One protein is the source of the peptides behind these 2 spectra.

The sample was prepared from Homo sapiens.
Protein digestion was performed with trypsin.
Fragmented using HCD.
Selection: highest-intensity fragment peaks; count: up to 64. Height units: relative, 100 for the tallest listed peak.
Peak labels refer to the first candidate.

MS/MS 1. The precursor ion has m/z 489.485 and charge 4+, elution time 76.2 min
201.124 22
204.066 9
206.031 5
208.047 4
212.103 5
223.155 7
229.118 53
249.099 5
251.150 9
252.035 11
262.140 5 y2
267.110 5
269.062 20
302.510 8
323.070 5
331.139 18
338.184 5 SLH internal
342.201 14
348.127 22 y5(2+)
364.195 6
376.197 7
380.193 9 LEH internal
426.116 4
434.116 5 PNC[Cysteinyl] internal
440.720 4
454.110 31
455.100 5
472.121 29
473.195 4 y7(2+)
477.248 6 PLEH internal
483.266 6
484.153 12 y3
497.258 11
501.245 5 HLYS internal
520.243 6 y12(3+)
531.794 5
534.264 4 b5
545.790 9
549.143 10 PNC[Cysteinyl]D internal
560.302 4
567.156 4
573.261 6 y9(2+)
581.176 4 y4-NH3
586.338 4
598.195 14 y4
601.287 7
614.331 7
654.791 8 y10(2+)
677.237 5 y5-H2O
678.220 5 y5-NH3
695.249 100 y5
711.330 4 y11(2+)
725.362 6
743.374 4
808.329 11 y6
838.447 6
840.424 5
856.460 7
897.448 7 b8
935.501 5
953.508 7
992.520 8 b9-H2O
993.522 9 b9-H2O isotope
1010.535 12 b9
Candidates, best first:
1) GPLEHLYSLHIPNC[Cysteinyl]DK, fairly confident

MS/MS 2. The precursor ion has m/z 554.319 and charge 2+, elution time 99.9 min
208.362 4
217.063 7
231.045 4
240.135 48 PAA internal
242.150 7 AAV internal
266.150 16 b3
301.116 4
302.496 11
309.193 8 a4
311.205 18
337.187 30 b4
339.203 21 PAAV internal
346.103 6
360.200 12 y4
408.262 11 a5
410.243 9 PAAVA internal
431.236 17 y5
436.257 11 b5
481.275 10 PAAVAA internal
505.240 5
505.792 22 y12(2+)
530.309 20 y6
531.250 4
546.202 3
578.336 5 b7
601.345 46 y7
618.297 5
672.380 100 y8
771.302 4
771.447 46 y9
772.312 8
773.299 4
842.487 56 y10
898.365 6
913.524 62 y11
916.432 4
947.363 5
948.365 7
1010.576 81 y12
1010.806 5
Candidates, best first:
1) PPAAVAAVAGGAR, confident

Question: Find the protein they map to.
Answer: Insulin-like growth factor-binding protein 2 (IGFBP2, P18065).

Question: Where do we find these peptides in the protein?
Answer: PPAAVAAVAGGAR (60-72), GPLEHLYSLHIPNCDK (248-263).

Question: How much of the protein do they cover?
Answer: 9%, that is 29 of 325 residues.